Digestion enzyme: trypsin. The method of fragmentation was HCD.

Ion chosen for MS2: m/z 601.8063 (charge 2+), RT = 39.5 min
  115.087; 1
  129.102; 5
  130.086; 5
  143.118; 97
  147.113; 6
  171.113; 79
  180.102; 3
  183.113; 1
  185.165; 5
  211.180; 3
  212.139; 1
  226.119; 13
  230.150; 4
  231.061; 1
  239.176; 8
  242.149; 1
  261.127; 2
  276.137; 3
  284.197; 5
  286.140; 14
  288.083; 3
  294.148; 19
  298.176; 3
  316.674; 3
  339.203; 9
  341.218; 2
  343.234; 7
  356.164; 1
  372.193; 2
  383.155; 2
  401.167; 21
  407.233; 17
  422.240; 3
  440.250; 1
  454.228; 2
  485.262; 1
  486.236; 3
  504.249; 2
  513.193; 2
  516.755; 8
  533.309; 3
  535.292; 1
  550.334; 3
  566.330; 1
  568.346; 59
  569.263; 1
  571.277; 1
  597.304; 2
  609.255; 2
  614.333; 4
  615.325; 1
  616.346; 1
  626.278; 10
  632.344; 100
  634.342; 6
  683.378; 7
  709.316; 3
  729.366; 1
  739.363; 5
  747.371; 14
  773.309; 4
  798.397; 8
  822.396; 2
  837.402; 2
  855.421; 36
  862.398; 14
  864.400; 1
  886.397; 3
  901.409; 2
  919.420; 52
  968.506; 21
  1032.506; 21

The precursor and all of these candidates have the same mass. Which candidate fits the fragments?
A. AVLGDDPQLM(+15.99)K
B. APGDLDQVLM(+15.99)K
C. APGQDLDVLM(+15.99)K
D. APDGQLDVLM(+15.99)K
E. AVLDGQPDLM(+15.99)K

Best fit: A

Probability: 99%
Peak assignments:
632.344 y5
143.118 a2
171.113 b2
568.346 y5-64
919.420 y8
855.421 y8-64
968.506 y9-64
1032.506 y9
401.167 LGDD internal
294.148 y2
407.233 y3
747.371 y6
862.398 y7
286.140 LGD internal
226.119 PQ internal
339.203 PQL internal
798.397 y7-64
516.755 y9^2
683.378 y6-64
343.234 y3-64
147.113 y1
129.102 y1-18
130.086 y1-17
284.197 b3
230.150 y2-64
288.083 GDD internal
486.236 PQLM(+15.99) internal
276.137 y2-18
316.674 y5^2
454.228 DPQL internal
261.127 LM(+15.99) internal
901.409 y8-18
341.218 b4
571.277 b6
242.149 QL internal
535.292 y4
231.061 DD internal
729.366 y6-18